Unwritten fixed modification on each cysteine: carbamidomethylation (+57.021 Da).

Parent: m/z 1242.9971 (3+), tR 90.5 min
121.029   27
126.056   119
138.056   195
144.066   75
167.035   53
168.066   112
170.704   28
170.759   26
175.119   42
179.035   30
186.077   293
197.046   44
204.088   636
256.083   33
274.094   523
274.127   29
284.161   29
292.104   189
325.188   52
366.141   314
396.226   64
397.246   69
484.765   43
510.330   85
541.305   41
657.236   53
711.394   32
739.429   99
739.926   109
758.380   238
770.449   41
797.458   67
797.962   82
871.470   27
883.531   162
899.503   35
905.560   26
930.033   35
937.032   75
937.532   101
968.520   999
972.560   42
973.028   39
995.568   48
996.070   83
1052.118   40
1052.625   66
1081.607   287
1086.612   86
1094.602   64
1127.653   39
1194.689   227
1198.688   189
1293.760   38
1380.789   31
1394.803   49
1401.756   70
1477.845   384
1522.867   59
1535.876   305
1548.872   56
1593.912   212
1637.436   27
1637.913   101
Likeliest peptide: IKGTTPTALPFAPVQAPSVILPLPGQSVDR and O-linked sugar of composition HexNAc1Hex1NeuAc1 (+656.228 Da), position not fixed by the fragments - 0.90
Matched peaks:
  175.119 y1
  758.380 y7
  871.470 y8
  968.520 y9
  484.765 y9++
  1081.607 y10
  541.305 y10++
  1194.689 y11
  1293.760 y12
  1380.789 y13
  1477.845 y14
  739.429 y14++
  1548.872 y15
  937.032 y18++
  972.560 y19++
  1094.602 y21++
  770.449 b8
  883.531 b9
  1127.653 b11
  1198.688 b12
  1394.803 b14
  1522.867 b15
  1593.912 b16
  797.458 b16++
  995.568 b20++
  1052.118 b21++
  930.033 b19-H2O++
  138.056 HexNAc fragment
  144.066 HexNAc fragment
  168.066 HexNAc-2H2O
  186.077 HexNAc-H2O
  204.088 HexNAc
  274.094 NeuAc-H2O
  292.104 NeuAc
  366.141 HexHexNAc
  657.236 HexHexNAcNeuAc
  1535.876 Y0++
  1637.436 Y1++
  284.161 internal PSV
  325.188 internal PVQ
  396.226 internal APVQ
  397.246 internal PSVI
  510.330 internal PSVIL
  739.926 y14++ isotope
  797.962 b16++ isotope
  937.532 y18++ isotope
  996.070 b20++ isotope
  1052.625 b21++ isotope

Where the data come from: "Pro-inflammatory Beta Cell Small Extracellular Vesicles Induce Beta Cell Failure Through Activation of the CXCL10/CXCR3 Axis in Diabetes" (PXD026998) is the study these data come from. The sample material stems from Mus musculus. Recorded for this sample: strain: MIN6; material: small extracellular vesicles from beta cells; treatment: pro-inflammatory cytokines. Digestion: trypsin. MS2 spectra: HCD, acquired on Orbitrap Fusion Lumos.